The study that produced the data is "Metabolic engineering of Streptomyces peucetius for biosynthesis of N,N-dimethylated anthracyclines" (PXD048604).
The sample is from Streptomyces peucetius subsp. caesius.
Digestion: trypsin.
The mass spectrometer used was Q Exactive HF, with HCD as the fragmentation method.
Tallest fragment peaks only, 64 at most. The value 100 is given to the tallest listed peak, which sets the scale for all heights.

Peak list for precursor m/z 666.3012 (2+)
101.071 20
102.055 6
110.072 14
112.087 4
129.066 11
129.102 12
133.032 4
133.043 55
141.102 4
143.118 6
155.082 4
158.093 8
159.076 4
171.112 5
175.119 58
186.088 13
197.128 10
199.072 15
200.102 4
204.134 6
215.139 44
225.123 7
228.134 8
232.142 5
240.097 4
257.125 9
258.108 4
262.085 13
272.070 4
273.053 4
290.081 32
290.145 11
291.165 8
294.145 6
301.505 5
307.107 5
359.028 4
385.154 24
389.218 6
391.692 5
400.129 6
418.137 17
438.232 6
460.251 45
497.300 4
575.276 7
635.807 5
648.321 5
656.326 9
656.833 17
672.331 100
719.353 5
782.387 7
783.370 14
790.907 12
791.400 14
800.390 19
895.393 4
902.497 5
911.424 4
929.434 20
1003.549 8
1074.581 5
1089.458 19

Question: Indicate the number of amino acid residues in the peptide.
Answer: 11 amino acid residues.

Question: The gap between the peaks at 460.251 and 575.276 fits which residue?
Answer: Measured gap 115.025 versus residue mass 115.027: a match to aspartate (D).

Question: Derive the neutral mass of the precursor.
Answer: The expression (m/z − 1.00728) × 2 evaluates to 1330.588 Da.

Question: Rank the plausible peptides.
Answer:
* EIC(+57.02)EQPDAVDR - confident, 99%

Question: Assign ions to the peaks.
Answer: y1 (175.12), y2 (290.15), y3 (389.22), y4 (460.25), y5 (575.28), y6 (672.33), y7 (800.39), y8 (929.43), y9 (1089.46), y1-NH3 (158.09), y7-H2O (782.39), y7-NH3 (783.37), y7-H2O²⁺ (391.69), y8-H2O (911.42), b2-H2O (225.12), b3-H2O (385.15), a1 (102.06), a2 (215.14), int(AV-CO) (143.12), int(AV) (171.11), int(EQ-H2O) (240.10), int(EQ) (258.11), int(C(+57.02)E-CO) (262.09), int(C(+57.02)E-H2O) (272.07), int(C(+57.02)E) (290.08), int(C(+57.02)EQ-H2O) (400.13), int(C(+57.02)EQ) (418.14), immonium Q (101.07), immonium R-NH3 (112.09), immonium C(cam) (133.04)

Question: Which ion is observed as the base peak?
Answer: The ion at m/z 672.331 is y6, corresponding to the last 6 residues (PDAVDR), charge 1+.